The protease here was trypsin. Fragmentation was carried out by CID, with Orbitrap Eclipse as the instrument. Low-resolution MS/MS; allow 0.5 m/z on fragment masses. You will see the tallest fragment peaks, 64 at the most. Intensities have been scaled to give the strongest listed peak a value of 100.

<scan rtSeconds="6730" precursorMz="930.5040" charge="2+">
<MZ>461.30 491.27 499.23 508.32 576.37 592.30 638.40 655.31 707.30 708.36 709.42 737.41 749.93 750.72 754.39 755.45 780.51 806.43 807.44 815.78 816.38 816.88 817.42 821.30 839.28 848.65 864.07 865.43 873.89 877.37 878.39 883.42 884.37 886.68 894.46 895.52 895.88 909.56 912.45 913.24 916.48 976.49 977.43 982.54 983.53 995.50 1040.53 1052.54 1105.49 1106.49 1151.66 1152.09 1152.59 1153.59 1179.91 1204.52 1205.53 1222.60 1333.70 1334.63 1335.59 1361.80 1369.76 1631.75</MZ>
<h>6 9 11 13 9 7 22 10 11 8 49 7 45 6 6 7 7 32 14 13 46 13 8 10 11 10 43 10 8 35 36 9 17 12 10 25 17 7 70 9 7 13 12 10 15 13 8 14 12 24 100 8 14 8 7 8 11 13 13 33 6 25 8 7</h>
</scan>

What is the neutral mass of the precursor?
Evaluating 2 × (m/z − 1.00728) gives 1858.993 Da.

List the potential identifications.
  (+304.21)-WFPLFGVPLHLDD | near certain

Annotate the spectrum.
b1 491.27, y4 499.23, b2 638.40, a3 707.30, y6 709.42, b10++ 749.93, b11++ 806.43, b12++ 864.07, y8 865.43, b5 995.50, b6 1052.54, b7 1151.66, y11-H2O 1204.52, y11 1222.60, b9 1361.80, y12 1369.76

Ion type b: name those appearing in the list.
b1, b2, b5, b6, b7, b9, b10, b11 and b12.

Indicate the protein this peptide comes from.
RNA polymerase sigma-70 factor (KY5_5026c, A0A291QEY7), residues 315 to 327.

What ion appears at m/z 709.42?
At m/z 709.42: y6, corresponding to the last 6 residues (PLHLDD), charge 1+.

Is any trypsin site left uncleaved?
Zero missed sites.